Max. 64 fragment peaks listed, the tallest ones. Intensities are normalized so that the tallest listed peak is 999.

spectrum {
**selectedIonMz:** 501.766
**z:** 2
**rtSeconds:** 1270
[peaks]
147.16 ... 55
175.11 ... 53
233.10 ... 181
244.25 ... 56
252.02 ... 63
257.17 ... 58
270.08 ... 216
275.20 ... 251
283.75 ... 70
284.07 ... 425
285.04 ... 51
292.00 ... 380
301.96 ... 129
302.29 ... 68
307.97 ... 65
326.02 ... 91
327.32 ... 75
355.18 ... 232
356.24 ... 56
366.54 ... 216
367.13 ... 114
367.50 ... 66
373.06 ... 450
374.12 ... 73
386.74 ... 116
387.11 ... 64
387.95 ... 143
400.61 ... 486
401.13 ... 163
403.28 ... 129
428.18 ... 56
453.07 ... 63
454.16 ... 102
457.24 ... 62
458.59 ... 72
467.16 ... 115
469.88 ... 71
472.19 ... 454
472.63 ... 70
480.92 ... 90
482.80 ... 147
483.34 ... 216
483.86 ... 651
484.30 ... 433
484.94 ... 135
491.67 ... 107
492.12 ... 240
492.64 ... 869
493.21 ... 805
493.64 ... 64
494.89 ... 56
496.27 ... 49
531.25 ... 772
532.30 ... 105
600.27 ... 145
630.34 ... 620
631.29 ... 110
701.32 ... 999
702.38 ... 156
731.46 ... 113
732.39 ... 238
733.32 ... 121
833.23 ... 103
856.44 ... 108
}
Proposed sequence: DSVAVQQQK (confident, 99%)
PTMs: none
Intensity explained: 52%
Precursor neutral mass: 1001.517 Da
Residues the ladder does not order: D1-S2
Identified fragments: {"y1": 147.16, "a2": 175.11, "y2-H2O": 257.17, "y2": 275.20, "b3-H2O": 284.07, "b3": 301.96, "b4-H2O": 355.18, "b4-H2O isotope": 356.24, "b4": 373.06, "b4 isotope": 374.12, "y7++": 400.61, "y3": 403.28, "b5-H2O": 454.16, "b5": 472.19, "parent-H2O++": 492.64, "y4": 531.25, "y4 isotope": 532.30, "b6": 600.27, "y5": 630.34, "y5 isotope": 631.29, "y6": 701.32, "y6 isotope": 702.38, "b8": 856.44}

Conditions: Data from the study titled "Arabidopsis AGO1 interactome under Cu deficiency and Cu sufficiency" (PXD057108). The sample is from Arabidopsis thaliana. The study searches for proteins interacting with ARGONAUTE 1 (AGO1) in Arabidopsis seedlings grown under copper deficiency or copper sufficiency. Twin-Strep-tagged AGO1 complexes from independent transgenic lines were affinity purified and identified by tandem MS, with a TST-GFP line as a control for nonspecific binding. The sample: strain: Col-0; material: seedlings; time: 12 days growth; extract: Strep-Tactin affinity purification of TST-AGO1 complexes. The digestion used trypsin. Data were collected with CID fragmentation on Orbitrap Fusion. Fragments were measured at unit resolution, so match them within 0.5 m/z.